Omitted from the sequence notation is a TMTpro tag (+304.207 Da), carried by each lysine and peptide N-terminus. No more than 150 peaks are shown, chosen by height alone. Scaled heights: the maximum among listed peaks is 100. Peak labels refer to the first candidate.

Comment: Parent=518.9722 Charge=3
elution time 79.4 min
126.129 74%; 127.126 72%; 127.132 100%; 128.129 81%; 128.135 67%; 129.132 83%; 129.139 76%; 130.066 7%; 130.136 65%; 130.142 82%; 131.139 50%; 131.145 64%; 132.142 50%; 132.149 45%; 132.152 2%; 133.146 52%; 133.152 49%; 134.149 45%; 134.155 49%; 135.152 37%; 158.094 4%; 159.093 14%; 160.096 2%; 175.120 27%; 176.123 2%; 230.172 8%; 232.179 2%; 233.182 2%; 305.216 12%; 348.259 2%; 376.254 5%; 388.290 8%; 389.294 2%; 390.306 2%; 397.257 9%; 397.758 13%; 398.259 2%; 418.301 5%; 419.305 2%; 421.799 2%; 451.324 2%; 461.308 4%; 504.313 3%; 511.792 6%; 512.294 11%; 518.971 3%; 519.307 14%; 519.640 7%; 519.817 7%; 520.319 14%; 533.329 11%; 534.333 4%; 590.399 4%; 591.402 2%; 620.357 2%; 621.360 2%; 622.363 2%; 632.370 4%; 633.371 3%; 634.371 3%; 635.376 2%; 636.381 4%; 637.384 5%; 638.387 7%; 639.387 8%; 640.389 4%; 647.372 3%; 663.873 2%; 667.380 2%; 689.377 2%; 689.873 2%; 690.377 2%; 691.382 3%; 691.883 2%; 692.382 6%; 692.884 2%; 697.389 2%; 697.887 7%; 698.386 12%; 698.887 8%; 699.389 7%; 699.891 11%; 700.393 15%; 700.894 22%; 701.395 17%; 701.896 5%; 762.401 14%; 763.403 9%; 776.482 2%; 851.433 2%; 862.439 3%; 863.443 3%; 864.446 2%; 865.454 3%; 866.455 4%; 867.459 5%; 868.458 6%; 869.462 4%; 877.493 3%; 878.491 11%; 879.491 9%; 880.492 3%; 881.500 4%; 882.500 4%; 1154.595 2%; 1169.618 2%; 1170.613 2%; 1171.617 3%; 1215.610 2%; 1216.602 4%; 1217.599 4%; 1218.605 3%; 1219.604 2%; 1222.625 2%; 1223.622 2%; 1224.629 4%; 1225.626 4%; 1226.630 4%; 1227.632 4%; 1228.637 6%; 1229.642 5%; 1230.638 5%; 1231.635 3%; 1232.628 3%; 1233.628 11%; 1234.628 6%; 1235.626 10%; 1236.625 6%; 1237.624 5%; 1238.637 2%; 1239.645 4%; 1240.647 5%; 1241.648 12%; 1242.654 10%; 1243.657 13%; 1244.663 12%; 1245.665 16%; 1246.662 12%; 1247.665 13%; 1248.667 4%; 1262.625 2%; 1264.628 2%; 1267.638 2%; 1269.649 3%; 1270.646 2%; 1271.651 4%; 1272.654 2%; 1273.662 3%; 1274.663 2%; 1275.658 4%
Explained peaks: 175.120 [y1], 397.257 [y3 2+], 511.792 [y5 2+], 418.301 [b1], 533.329 [b2], 647.372 [b3], 762.401 [b4], 158.094 [y1-NH3], 590.399 [y2-NH3], 776.482 [y3-NH3], 390.306 [a1], 518.971 [precursor 3+], 159.093 [immonium W], 305.216 [tag ion], 126.129 [tag reporter], 127.126 [tag reporter], 127.132 [tag reporter], 128.129 [tag reporter], 128.135 [tag reporter], 129.132 [tag reporter], 129.139 [tag reporter], 130.136 [tag reporter], 130.142 [tag reporter], 131.139 [tag reporter], 131.145 [tag reporter], 132.142 [tag reporter], 132.149 [tag reporter], 132.152 [tag reporter], 133.146 [tag reporter], 133.152 [tag reporter], 134.149 [tag reporter], 134.155 [tag reporter], 135.152 [tag reporter], 160.096 [immonium W iso1], 176.123 [y1 iso1], 419.305 [b1 iso1], 534.333 [b2 iso1], 591.402 [y2-NH3 iso1], 763.403 [b4 iso1]
Peptide: IDNDWKR - probable
Modifications: only the fixed ones; Molecular formula: C57[13C]14H113N15[15N]4O19; Calculated monoisotopic mass: 1553.8811 Da; Error: +8.8 ppm; Cleavages seen: 5 of 6; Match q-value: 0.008; Protein match: Plexin-A1 (Plxna1, P70206); Protein's organism: Mus musculus; Residues whose order the peaks leave open: W5-K6

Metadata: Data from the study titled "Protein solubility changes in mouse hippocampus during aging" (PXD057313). This one is from Mus musculus. The study examines how protein solubility changes in the mouse hippocampus during aging, profiling soluble and insoluble protein fractions. Samples from different ages and fractions were labelled with 18-plex TMT, pooled, and fractionated by basic pH reverse phase chromatography, so each run holds all conditions. Sample details: run type: fraction series; material: hippocampus; fraction: 1. Digested with trypsin. Note that the data were acquired on Orbitrap Exploris 480 with HCD fragmentation.